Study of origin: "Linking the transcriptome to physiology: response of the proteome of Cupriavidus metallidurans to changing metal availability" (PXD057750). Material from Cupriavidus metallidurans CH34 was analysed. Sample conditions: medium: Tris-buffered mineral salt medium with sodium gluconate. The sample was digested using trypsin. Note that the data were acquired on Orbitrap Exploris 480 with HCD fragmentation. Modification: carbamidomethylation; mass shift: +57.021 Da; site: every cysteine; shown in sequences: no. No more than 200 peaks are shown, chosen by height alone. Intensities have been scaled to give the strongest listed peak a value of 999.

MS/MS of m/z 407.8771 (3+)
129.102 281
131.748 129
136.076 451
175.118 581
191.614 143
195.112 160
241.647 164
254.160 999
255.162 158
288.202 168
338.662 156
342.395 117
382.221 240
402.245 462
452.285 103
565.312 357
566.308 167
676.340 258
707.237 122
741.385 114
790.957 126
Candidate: RPQM[Oxidation]QYNLR (near certain, 99%)
Source protein: Aspartate--tRNA(Asp/Asn) ligase (aspS, Q1LRG2)
Position in protein: 135-143
Taxon: Cupriavidus metallidurans
Measured neutral mass: 1220.609 Da
Residues whose order the peaks leave open: R1-P2, M4-Q5
Interpreted peaks: 136.076: imm(Y), 175.118: y(1), 191.614: b(3) 2+, 254.160: b(2), 255.162: b(2) 13C, 288.202: y(2), 382.221: b(3), 402.245: y(3), 565.312: y(4), 676.340: y(5)-NH3